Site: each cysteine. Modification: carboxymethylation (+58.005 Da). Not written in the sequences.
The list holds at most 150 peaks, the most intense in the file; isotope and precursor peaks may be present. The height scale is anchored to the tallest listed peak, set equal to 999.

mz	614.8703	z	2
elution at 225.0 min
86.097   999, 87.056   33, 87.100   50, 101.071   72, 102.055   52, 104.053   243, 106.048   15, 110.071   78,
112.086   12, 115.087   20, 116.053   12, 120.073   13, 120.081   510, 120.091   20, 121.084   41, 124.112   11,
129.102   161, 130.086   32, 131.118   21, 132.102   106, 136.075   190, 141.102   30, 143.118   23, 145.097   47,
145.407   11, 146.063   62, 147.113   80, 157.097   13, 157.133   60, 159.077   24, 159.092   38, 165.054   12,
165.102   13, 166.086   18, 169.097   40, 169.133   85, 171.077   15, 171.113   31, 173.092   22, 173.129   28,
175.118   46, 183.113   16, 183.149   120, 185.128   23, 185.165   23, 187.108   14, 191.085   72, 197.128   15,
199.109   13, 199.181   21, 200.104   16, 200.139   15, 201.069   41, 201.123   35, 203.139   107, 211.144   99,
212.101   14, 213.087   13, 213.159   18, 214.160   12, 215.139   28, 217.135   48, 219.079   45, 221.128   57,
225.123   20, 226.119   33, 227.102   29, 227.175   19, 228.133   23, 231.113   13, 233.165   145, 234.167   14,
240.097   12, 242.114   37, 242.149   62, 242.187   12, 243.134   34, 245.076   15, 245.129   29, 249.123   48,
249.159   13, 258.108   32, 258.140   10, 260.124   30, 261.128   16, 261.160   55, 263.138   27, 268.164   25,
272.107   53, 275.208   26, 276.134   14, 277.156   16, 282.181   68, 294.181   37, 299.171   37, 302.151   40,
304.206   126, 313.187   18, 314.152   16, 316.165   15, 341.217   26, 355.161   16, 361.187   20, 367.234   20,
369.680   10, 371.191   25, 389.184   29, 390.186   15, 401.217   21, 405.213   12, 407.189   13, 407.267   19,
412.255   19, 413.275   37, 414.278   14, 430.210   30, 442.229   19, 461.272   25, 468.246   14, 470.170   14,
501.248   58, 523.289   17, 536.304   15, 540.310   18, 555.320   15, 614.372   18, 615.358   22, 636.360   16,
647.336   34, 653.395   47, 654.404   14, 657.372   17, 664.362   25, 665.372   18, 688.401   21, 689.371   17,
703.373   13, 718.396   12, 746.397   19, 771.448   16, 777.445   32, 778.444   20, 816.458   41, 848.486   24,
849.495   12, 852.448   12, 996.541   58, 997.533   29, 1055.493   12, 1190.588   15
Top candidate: LQVAQLYPIAI
Assignment confidence: fairly confident, 90%
Modified residues: none
Chemical formula: C59H97N13O15
Calculated mass: 1227.7227 Da
Bonds covered: 8 of 10
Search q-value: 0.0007
Precursor neutral mass: 1227.726 Da
Fragment assignments: 132.102 [y1], 203.139 [y2], 413.275 [y4], 242.149 [b2], 341.217 [b3], 412.255 [b4], 540.310 [b5], 653.395 [b6], 816.458 [b7], 185.128 [y2-H2O], 225.123 [b2-NH3], 523.289 [b5-NH3], 282.181 [PIA internal], 299.171 [QVA internal], 313.187 [AQL internal], 405.213 [QLY internal], 86.097 [Imm-L/I], 101.071 [Imm-Q], 136.075 [Imm-Y], 87.100 [Imm-L/I M+1], 414.278 [y4 M+1], 654.404 [b6 M+1]

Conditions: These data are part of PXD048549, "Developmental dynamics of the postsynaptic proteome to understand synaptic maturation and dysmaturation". Organisms in this study: Callithrix jacchus and Mus musculus. The study tracks how the protein composition of the postsynaptic density changes during brain development in mice (2 to 12 weeks) and common marmosets (0 to 24 months) using label-free proteomics of purified postsynaptic density fractions. This dataset holds a single marmoset brain run, so it supports no within-dataset comparison. The sample: health: normal; time: adult; extract: postsynaptic density fraction. Proteins were subjected to digestion with trypsin. Peptides were fragmented with HCD and the spectra were recorded on Q Exactive HF-X.